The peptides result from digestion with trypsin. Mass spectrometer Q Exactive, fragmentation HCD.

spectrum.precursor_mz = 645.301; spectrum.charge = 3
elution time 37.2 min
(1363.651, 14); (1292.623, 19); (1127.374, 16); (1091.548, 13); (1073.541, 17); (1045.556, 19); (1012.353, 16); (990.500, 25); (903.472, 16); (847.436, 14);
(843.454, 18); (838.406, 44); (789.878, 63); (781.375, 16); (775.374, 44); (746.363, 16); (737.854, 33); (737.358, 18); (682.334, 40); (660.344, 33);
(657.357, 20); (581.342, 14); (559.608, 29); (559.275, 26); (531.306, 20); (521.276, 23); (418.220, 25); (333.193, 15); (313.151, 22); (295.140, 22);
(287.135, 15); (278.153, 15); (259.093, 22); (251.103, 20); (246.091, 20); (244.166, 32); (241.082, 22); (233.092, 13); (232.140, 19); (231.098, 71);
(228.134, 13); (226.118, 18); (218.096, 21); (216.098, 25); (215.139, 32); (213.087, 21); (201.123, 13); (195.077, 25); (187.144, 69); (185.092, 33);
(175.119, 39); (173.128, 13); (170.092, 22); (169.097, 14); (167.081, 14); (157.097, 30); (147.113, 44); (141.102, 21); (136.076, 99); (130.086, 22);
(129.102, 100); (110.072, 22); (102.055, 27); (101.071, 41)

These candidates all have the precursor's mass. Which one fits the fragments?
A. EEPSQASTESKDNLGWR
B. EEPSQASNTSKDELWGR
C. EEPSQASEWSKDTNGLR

B
Per candidate, the matched b and y ions number 10 for A, 16 for B and 8 for C.

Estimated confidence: 99%
Assigned peaks: 101.071: imm(Q); 102.055: a1; 175.119: y1; 231.098: a2; 232.140: y2; 241.082: b2-H2O; 259.093: b2; 287.135: int. SQA; 295.140: int. PSQ-H2O; 313.151: int. PSQ; 418.220: y3; 531.306: y4; 559.275: y15^3; 559.608: y15^3 13C; 660.344: y5; 682.334: y12^2; 737.358: y13-H2O^2; 737.854: y13-NH3^2; 746.363: y13^2; 775.374: y6; 789.878: y14^2; 838.406: y15^2; 903.472: y7; 990.500: y8; 1073.541: y9-H2O; 1091.548: y9; 1292.623: y11; 1363.651: y12